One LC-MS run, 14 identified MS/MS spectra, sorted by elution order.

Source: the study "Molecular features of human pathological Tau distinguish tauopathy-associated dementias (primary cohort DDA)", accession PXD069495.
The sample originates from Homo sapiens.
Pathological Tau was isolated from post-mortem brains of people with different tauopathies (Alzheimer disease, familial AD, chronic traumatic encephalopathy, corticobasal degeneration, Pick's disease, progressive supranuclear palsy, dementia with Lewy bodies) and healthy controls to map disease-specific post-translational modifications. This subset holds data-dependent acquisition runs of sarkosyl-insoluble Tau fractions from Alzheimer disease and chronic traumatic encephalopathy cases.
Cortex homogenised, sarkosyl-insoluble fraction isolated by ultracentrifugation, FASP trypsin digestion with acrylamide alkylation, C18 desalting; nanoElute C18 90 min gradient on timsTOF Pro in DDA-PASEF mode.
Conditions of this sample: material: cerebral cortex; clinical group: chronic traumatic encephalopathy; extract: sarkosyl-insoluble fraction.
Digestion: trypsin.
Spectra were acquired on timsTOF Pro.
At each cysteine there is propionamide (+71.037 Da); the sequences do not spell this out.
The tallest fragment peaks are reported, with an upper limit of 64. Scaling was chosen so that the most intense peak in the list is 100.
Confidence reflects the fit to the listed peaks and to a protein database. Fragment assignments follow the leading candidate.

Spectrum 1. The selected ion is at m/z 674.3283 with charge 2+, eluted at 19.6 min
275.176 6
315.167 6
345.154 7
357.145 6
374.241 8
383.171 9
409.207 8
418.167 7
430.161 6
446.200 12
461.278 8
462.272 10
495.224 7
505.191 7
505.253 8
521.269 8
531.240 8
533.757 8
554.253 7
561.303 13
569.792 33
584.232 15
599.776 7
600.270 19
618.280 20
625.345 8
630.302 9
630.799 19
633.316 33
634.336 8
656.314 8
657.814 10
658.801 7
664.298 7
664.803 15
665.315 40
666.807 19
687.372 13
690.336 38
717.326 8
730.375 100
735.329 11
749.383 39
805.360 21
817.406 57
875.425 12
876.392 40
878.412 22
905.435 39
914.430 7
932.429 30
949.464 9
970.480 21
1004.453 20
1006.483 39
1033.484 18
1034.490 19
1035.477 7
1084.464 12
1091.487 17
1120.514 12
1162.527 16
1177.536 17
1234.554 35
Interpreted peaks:
275.176: y3 +GAK
374.241: y4 +V
461.278: y5 +S
633.316: y7 +GD
730.375: y8 +P
817.406: y9 +S
409.207: y9²⁺
932.429: y10 +D
1033.484: y11 +T
1120.514: y12 +S
1177.536: y13 +G
1234.554: y14 +G
315.167: b4
531.240: b6 +TD
618.280: b7 +S
914.430: y10-H2O
600.270: b7-H2O
665.315: parent-H2O²⁺
1034.490: y11 isotope
Candidate: IGGSTDSPGDSVGAK (99%)
Chemical formula: C54H90N16O24
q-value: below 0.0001
Source protein: CAP-Gly domain-containing linker protein 3 (CLIP3, Q96DZ5)
Position in protein: 485-499
Organism: Homo sapiens
Neutral mass: 1346.642 Da

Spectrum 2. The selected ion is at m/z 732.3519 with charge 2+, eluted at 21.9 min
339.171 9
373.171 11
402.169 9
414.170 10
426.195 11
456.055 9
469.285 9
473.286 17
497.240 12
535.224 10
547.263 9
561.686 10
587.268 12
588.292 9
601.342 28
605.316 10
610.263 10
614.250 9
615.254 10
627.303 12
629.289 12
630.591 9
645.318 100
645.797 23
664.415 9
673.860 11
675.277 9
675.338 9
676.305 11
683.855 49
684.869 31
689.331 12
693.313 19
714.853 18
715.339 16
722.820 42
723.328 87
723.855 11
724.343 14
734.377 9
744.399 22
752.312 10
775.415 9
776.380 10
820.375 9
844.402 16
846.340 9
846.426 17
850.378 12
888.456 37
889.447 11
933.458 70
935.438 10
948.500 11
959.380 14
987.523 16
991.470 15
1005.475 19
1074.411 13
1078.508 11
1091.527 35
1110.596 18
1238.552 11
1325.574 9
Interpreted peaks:
473.286: y4
601.342: y6 +GA
846.426: y8 +AC
933.458: y9 +S
1091.527: y11 +SA
645.318: y13²⁺ +PT
373.171: b4
Candidate: SSPTSASACGAQGLR (90%)
Chemical formula: C57H98N20O23S
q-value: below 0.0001
Source protein: Neuron navigator 3 (NAV3, Q8IVL0)
Position in protein: 1220-1234
Organism: Homo sapiens
Neutral mass: 1462.689 Da

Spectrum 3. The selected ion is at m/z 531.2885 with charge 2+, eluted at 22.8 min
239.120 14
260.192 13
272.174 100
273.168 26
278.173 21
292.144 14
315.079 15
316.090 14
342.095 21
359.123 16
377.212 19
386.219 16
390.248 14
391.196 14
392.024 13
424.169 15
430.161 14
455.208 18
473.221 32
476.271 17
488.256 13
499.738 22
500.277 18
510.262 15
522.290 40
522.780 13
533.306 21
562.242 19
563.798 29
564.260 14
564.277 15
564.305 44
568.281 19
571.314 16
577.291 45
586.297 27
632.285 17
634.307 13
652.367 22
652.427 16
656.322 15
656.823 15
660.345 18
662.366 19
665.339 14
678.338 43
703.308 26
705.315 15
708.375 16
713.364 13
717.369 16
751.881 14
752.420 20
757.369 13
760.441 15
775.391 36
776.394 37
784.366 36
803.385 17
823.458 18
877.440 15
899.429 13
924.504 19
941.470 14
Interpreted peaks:
476.271: y4
752.420: y6 +YI
823.458: y7 +A
924.504: y8 +T
473.221: b4
586.297: b5 +I
292.144: b3-H2O
455.208: b4-H2O
568.281: b5-H2O
784.366: b7-H2O
Candidate: HTAYISELK (99%)
Chemical formula: C48H76N12O15
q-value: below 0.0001
Source protein: Janus kinase and microtubule-interacting protein 1 (JAKMIP1, Q96N16)
Position in protein: 65-73
Organism: Homo sapiens
Neutral mass: 1060.562 Da

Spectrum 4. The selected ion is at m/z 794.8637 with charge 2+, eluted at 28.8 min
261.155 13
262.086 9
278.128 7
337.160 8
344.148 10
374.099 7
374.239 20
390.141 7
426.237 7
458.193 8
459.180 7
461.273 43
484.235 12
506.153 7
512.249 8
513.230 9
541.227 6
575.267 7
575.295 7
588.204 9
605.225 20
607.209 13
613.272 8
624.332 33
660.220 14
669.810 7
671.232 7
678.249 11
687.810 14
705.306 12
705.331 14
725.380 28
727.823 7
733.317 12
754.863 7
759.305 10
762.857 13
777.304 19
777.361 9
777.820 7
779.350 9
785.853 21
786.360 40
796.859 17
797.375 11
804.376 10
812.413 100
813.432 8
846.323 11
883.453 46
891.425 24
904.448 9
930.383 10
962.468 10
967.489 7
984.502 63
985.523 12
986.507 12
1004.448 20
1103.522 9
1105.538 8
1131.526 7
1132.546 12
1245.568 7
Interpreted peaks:
261.155: y2 +NK
374.239: y3 +L
461.273: y4 +S
624.332: y5 +Y
725.380: y6 +T
812.413: y7 +S
883.453: y8 +A
984.502: y9 +T
1131.526: y10 +M[Oxidation]
1245.568: y11 +N
687.810: y12²⁺ +E
344.148: b3 +VDE
458.193: b4 +N
605.225: b5 +M[Oxidation]
777.304: b7 +TA
967.489: y9-NH3
484.235: y9-NH3²⁺
541.227: b5-CH4SO
588.204: b5-NH3
759.305: b7-H2O
846.323: b8-H2O
762.857: parent-CH4SO²⁺
785.853: parent-H2O²⁺
786.360: parent-NH3²⁺
262.086: int NM[Oxidation]
506.153: int DENM[Oxidation]
Candidate: VDENM[Oxidation]TASTYSLNK (99%)
Chemical formula: C65H105N17O27S
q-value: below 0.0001
Source protein: Protein TANC2 (TANC2, Q9HCD6)
Position in protein: 228-241
Organism: Homo sapiens
Neutral mass: 1587.713 Da

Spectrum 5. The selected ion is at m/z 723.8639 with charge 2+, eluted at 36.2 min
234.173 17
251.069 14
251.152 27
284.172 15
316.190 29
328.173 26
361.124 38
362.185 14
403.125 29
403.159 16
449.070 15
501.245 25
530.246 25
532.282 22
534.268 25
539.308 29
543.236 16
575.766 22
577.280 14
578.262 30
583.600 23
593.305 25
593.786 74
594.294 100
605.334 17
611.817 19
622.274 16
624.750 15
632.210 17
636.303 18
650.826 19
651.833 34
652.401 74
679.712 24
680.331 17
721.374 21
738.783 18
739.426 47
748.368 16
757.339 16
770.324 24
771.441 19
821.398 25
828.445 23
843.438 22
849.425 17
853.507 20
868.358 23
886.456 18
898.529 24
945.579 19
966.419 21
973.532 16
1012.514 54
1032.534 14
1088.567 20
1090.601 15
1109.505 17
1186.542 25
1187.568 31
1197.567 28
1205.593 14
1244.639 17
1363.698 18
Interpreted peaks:
539.308: y4
652.401: y5 +L
739.426: y6 +S
1012.514: y9 +DAS
1186.542: y10 +C
593.786: y10²⁺
578.262: b10-H2O²⁺
Candidate: FICDASSLHQVR (90%)
Chemical formula: C62H99N19O19S
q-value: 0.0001
Source protein: Translational activator of cytochrome c oxidase 1 (TACO1, Q9BSH4)
Position in protein: 232-243
Organism: Homo sapiens
Neutral mass: 1445.713 Da

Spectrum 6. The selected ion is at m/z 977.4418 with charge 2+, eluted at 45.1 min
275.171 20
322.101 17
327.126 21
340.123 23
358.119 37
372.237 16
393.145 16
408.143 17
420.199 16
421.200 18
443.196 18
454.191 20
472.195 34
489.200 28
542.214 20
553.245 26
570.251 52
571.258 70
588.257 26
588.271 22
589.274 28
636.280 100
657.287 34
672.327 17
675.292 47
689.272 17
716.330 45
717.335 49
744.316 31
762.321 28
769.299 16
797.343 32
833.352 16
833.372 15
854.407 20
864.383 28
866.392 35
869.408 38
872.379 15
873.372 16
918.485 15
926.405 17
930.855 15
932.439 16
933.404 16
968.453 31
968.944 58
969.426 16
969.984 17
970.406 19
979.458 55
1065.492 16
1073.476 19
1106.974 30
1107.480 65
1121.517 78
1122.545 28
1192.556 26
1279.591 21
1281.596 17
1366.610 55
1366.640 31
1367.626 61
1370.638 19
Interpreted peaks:
420.199: y3 +ACR
636.280: y5 +SE
864.383: y7 +DL
1121.517: y10 +GSL
1192.556: y11 +A
1279.591: y12 +S
1366.640: y13 +S
869.408: y17²⁺
489.200: b5
588.257: b6 +V
675.292: b7 +S
762.321: b8 +S
833.372: b9 +A
588.271: y11-NH3²⁺
327.126: b3-H2O
570.251: b6-H2O
657.287: b7-H2O
744.316: b8-H2O
872.379: b10-H2O
873.372: b10-NH3
1073.476: b12-NH3
968.453: parent-H2O²⁺
968.944: parent-NH3²⁺
Candidate: ESQGSVSSAGSLDLSEACR (99%)
Chemical formula: C76H128N24O34S
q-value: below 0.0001
Source protein: Regulator of G-protein signaling 12 (RGS12, O14924)
Position in protein: 933-951
Organism: Homo sapiens
Neutral mass: 1952.869 Da

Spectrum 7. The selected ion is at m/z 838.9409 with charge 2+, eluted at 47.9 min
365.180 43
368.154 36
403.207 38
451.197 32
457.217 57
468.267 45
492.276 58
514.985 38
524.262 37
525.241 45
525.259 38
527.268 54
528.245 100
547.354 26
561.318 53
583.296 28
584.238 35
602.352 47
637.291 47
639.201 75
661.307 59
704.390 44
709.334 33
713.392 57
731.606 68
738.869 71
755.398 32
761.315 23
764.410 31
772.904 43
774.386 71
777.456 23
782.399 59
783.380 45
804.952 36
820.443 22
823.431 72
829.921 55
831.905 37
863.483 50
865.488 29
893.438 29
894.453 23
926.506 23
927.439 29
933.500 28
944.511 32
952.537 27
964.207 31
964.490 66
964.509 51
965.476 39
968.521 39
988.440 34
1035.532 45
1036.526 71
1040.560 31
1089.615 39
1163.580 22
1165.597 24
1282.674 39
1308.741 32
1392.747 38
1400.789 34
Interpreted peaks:
524.262: y4
709.334: y6 +AN
964.490: y9 +AAL
1035.532: y10 +A
1163.580: y11 +Q
782.399: y15²⁺
713.392: b7
829.921: parent-H2O²⁺
Candidate: ITLGEQAAALANPHDR (90%)
Chemical formula: C71H117N23O24
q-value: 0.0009
Source protein: Probable E3 ubiquitin-protein ligase HERC1 (HERC1, Q15751)
Position in protein: 3155-3170
Organism: Homo sapiens
Neutral mass: 1675.867 Da

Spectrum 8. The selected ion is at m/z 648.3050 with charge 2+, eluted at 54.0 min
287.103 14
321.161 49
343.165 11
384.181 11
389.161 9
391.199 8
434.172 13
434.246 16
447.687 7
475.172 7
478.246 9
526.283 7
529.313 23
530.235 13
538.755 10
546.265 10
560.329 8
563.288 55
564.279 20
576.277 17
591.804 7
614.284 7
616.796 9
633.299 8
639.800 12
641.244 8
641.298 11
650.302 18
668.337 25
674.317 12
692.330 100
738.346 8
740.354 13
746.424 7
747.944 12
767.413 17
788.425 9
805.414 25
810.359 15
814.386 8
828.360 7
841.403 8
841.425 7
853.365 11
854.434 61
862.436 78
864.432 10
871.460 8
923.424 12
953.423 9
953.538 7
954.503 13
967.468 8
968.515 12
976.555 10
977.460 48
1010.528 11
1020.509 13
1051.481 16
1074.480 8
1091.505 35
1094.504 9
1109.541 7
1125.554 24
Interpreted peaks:
321.161: y2 +CK
434.246: y3 +L
563.288: y4 +E
692.330: y5 +E
805.414: y6 +L
862.436: y7 +G
977.460: y8 +D
1091.505: y9 +N
546.265: y9²⁺
434.172: b4
674.317: y5-H2O
1074.480: y9-NH3
Candidate: GFNDGLEELCK (99%)
Chemical formula: C55H86N14O20S
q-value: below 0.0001
Source protein: Exocyst complex component 7 (EXOC7, Q9UPT5)
Position in protein: 658-668
Organism: Homo sapiens
Neutral mass: 1294.595 Da
Another precursor seems to contribute: GIDGVSVTSFSAR, 2+, precursor 648.34. Ions: b4 343.165, y6 668.337, y8 854.434, y10 1010.528, y11 1125.554

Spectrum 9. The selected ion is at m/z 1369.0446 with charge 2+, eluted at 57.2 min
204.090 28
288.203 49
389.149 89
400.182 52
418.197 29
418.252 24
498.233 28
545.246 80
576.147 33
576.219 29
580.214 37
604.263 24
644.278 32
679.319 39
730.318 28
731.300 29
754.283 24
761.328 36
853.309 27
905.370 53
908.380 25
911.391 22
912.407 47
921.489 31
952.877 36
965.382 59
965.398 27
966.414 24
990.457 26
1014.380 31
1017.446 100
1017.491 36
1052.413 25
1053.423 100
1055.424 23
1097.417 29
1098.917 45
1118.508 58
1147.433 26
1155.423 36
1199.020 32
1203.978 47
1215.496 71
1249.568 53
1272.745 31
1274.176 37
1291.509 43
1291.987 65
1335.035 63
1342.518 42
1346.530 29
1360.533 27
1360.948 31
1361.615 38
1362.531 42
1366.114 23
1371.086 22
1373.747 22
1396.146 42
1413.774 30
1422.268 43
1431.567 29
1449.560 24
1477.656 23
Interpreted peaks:
288.203: y2 +LR
908.380: y7
965.398: y8 +G
1215.496: y10 +YS
1431.567: y12 +SE
1203.978: y20²⁺
730.318: b7
1017.446: b9 +CI
1360.533: parent-NH3²⁺
389.149: int CVD
400.182: int VDGQ
Candidate: GVCVDGQCICDSEYSGDDCSELR (90%)
Chemical formula: C107H169N31O45S4
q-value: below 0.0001
Source protein: Tenascin-R (TNR, Q92752)
Position in protein: 212-234
Organism: Homo sapiens
Neutral mass: 2736.075 Da

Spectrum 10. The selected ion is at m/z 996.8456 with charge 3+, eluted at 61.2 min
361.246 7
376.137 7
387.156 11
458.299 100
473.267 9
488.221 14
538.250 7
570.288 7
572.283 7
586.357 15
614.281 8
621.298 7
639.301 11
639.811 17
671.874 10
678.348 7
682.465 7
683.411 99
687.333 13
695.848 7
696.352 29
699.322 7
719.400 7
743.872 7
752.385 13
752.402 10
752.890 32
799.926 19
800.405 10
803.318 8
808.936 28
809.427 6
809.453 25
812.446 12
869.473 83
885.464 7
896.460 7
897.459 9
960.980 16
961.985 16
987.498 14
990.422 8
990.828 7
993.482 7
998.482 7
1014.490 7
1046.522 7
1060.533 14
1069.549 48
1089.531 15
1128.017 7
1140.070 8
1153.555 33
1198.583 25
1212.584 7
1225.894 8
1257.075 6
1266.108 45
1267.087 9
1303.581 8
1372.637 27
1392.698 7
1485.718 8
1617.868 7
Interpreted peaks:
361.246: y3 +TIK
458.299: y4 +P
586.357: y5 +Q
683.411: y6 +P
812.446: y7 +E
869.473: y8 +G
1069.549: y10 +AE
1198.583: y11 +E
1372.637: y12 +C
1485.718: y13 +L
639.301: b13²⁺
695.848: b14²⁺ +I
752.402: b15²⁺ +L
808.936: b16²⁺ +L
1060.533: b20²⁺
1153.555: b22²⁺ +GE
1266.108: b24²⁺ +PQ
1089.531: b11-NH3
687.333: b14-NH3²⁺
743.872: b15-NH3²⁺
799.926: b16-H2O²⁺
987.498: b19-NH3²⁺
990.828: parent-H2O³⁺
488.221: int LCEA
Candidate: KPQSAVYSTGSNGILLCEAEGEPQPTIK (90%)
Chemical formula: C129H210N34O45S
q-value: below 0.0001
Source protein: Neural cell adhesion molecule L1-like protein (CHL1, O00533)
Position in protein: 336-363
Organism: Homo sapiens
Neutral mass: 2987.515 Da

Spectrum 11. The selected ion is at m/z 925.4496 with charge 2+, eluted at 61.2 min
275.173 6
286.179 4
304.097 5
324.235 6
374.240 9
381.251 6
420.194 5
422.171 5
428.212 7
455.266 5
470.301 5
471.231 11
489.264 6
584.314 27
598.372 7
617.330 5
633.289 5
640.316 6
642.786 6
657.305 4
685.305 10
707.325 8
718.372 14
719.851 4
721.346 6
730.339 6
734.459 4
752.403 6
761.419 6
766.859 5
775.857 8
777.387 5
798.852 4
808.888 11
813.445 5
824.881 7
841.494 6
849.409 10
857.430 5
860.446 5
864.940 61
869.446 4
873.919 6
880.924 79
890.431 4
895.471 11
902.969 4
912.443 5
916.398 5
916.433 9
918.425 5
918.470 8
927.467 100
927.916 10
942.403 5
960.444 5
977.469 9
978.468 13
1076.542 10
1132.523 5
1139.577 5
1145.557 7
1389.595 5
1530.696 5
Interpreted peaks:
275.173: y2 +QK
374.240: y3 +V
489.264: y4 +D
617.330: y5 +Q
718.372: y6 +T
849.409: y7 +M
977.469: y8 +Q
1076.542: y9 +V
1132.523: b9
960.444: y8-NH3
916.433: parent-H2O²⁺
Candidate: LPLM[Oxidation]ECVQMTQDVQK (90%)
Chemical formula: C77H132N20O26S3
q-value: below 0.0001
Source protein: ATP-dependent 6-phosphofructokinase, platelet type (PFKP, Q01813)
Position in protein: 355-369
Organism: Homo sapiens
Neutral mass: 1848.885 Da

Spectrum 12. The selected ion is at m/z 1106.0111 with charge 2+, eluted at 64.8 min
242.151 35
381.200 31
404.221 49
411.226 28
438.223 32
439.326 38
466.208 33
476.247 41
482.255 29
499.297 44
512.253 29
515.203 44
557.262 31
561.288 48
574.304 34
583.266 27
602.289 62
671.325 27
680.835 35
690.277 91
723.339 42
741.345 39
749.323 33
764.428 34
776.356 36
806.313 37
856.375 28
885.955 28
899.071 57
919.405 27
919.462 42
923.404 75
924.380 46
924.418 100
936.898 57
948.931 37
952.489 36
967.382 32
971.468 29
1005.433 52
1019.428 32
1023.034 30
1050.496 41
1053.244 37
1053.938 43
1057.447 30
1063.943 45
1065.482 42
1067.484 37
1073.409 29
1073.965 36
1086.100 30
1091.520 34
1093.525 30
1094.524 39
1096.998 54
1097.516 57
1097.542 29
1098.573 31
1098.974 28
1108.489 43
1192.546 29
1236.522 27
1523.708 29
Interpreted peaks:
476.247: y4
923.404: y7 +WNM[Oxidation]
1093.525: y9 +AV
242.151: b2 +QL
602.289: b5 +VSC
776.356: b7 +SS
1005.433: b10 +DGG
411.226: b4-NH3
671.325: b6-H2O
574.304: a5
1096.998: parent-H2O²⁺
1097.516: parent-NH3²⁺
1094.524: y9 isotope
Candidate: QLVSCSSDGGIAVWNM[Oxidation]DVSR (90%)
Chemical formula: C91H147N27O33S2
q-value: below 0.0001
Source protein: WD repeat and FYVE domain-containing protein 1 (WDFY1, Q8IWB7)
Position in protein: 256-275
Organism: Homo sapiens
Neutral mass: 2210.008 Da

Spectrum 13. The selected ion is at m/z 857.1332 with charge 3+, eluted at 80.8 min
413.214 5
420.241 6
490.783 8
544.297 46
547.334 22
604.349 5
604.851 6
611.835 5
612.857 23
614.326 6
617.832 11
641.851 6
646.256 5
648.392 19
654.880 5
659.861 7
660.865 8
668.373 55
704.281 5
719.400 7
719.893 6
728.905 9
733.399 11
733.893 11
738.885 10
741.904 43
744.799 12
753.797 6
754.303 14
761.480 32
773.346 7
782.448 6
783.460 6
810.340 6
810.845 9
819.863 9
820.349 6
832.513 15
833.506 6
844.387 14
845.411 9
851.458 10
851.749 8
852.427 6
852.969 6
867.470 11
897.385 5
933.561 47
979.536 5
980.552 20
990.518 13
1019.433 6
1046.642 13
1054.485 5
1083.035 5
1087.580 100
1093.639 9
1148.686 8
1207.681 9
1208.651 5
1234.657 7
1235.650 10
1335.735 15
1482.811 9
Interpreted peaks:
990.518: y8
1087.580: y9 +P
544.297: y9²⁺
1234.657: y10 +F
617.832: y10²⁺
738.885: y12²⁺ +NQ
614.326: b5
867.470: b8 +PGV
980.552: b9 +L
490.783: b9²⁺
1093.639: b10 +L
1207.681: b11 +N
604.349: b11²⁺
1335.735: b12 +Q
668.373: b12²⁺
1482.811: b13 +F
741.904: b13²⁺
659.861: b12-NH3²⁺
733.399: b13-NH3²⁺
851.458: parent-NH3³⁺
604.851: b11²⁺ isotope
1235.650: y10 isotope
Candidate: LSQERPGVLLNQFPCENLLTVK (90%)
Chemical formula: C114H189N31O34S
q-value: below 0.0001
Source protein: Tubulin--tyrosine ligase-like protein 12 (TTLL12, Q14166)
Position in protein: 347-368
Organism: Homo sapiens
Neutral mass: 2568.378 Da
Another precursor seems to contribute: TFHETLDCCGSSTLTALTTSVLK, 3+, precursor 857.42. Ions: y6 648.392, y7 761.480, y8 832.513, b7 844.387, y9 933.561, y10 1046.642

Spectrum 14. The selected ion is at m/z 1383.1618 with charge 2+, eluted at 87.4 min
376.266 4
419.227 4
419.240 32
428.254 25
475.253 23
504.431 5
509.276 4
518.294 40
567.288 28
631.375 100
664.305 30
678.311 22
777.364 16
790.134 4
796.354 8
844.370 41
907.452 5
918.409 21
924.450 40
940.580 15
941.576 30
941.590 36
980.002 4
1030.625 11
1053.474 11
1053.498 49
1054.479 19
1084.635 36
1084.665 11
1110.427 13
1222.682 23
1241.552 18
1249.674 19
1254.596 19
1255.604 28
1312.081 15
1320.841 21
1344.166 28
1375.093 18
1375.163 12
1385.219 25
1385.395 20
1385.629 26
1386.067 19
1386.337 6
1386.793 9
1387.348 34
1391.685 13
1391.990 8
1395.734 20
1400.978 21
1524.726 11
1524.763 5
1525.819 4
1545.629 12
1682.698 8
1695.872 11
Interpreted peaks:
419.227: y4
631.375: y6 +VI
940.580: y9 +PLV
1084.635: y11 +GS
1395.734: y13 +CH
1524.763: y14 +E
1254.596: y22²⁺
664.305: b6
777.364: b7 +I
924.450: b8 +F
1053.498: b9 +E
1241.552: b11 +GM
Candidate: SAVEYNIFEGMECHGSPLVVISQGK (90%)
Chemical formula: C121H189N31O39S2
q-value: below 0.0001
Source protein: Dihydropyrimidinase-related protein 1 (CRMP1, Q14194)
Position in protein: 427-451
Organism: Homo sapiens
Neutral mass: 2764.309 Da